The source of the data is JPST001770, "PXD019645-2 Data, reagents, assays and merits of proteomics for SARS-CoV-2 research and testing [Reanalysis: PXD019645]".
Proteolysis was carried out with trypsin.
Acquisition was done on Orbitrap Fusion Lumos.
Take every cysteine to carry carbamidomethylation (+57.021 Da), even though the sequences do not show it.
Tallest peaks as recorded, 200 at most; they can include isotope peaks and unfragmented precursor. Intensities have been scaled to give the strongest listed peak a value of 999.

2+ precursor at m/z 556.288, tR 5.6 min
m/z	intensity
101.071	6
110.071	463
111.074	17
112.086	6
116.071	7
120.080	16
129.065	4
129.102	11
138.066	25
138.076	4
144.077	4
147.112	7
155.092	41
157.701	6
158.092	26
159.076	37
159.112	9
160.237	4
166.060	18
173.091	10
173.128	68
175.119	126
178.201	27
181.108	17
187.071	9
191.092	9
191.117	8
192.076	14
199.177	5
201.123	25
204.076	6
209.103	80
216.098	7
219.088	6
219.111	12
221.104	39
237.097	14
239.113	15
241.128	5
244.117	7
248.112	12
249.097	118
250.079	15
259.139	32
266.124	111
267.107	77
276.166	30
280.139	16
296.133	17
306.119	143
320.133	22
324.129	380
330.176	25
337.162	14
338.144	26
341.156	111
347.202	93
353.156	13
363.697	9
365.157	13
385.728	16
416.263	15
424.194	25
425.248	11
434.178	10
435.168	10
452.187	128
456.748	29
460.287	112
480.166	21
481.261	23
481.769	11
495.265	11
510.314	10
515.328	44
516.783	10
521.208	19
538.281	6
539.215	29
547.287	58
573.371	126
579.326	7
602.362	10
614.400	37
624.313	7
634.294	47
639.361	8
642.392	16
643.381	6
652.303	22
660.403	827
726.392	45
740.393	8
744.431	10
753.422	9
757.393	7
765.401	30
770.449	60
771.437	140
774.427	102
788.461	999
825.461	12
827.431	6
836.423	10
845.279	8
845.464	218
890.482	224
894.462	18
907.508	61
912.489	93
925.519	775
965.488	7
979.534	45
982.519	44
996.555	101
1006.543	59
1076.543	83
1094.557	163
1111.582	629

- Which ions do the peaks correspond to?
  175.119 y1+, 416.263 y4+, 515.328 y5+, 614.400 y6+, 774.427 y7+, 845.464 y8+, 982.519 y9+, 267.107 b2+, 338.144 b3+, 158.092 y1-NH3+, 757.393 y7-NH3+, 965.488 y9-NH3+, 249.097 b2-H2O+, 320.133 b3-H2O+, 480.166 b4-H2O+, 239.113 a2+, 547.287 p-H2O++, 110.071 imm H, 112.086 imm R-NH3, 111.074 imm H iso1

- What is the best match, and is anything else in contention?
  EHACVVAGLR (prob. 99%)

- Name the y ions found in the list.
  y1, y4, y5, y6, y7, y8 and y9.

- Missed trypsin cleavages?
  Count: 0.